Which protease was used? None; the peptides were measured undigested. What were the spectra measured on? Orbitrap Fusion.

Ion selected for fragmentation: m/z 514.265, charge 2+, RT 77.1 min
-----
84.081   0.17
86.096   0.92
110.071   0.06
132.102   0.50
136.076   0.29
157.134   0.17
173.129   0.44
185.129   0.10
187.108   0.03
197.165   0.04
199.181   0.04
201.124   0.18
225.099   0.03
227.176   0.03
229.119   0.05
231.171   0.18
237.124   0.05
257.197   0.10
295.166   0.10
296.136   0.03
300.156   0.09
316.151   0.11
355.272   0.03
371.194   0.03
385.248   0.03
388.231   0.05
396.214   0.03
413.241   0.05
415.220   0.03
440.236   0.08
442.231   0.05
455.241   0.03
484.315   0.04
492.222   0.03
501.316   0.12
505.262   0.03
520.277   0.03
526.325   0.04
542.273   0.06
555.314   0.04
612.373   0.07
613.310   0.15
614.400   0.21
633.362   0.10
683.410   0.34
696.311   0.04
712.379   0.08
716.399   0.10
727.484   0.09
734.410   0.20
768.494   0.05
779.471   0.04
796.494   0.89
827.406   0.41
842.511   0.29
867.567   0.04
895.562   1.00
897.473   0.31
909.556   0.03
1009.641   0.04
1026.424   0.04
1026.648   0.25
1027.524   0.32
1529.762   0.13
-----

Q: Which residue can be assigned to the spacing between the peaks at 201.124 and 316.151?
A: Gap 115.027: aspartate (D), residue mass 115.027.

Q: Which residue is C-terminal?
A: Leucine or isoleucine, L/I.

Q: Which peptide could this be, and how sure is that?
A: SLDVASHWL
Estimated confidence: 99%
Other candidates: none in contention

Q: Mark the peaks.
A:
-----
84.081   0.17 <?>
86.096   0.92 <L/I immonium>
110.071   0.06 <H immonium>
132.102   0.50 <y1>
136.076   0.29 <?>
157.134   0.17 <?>
173.129   0.44 <a2>
185.129   0.10 <?>
187.108   0.03 <?>
197.165   0.04 <?>
199.181   0.04 <?>
201.124   0.18 <b2>
225.099   0.03 <?>
227.176   0.03 <?>
229.119   0.05 <?>
231.171   0.18 <?>
237.124   0.05 <?>
257.197   0.10 <?>
295.166   0.10 <?>
296.136   0.03 <internal ASH>
300.156   0.09 <?>
316.151   0.11 <b3>
355.272   0.03 <?>
371.194   0.03 <?>
385.248   0.03 <?>
388.231   0.05 <?>
396.214   0.03 <?>
413.241   0.05 <?>
415.220   0.03 <b4>
440.236   0.08 <?>
442.231   0.05 <?>
455.241   0.03 <y3>
484.315   0.04 <?>
492.222   0.03 <?>
501.316   0.12 <?>
505.262   0.03 <p-H2O 2+>
520.277   0.03 <?>
526.325   0.04 <?>
542.273   0.06 <y4>
555.314   0.04 <?>
612.373   0.07 <?>
613.310   0.15 <y5>
614.400   0.21 <?>
633.362   0.10 <?>
683.410   0.34 <?>
696.311   0.04 <?>
712.379   0.08 <y6>
716.399   0.10 <?>
727.484   0.09 <?>
734.410   0.20 <?>
768.494   0.05 <?>
779.471   0.04 <?>
796.494   0.89 <?>
827.406   0.41 <y7>
842.511   0.29 <?>
867.567   0.04 <?>
895.562   1.00 <?>
897.473   0.31 <?>
909.556   0.03 <?>
1009.641   0.04 <?>
1026.424   0.04 <?>
1026.648   0.25 <?>
1027.524   0.32 <p>
1529.762   0.13 <?>
-----

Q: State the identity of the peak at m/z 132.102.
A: m/z 132.102 is assigned as y1, that is, the last residue (L), charge 1+.

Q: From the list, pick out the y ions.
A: y1, y3, y4, y5, y6 and y7.

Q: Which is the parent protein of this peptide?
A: CDP-diacylglycerol--inositol 3-phosphatidyltransferase (CDIPT, O14735), residues 99 to 107.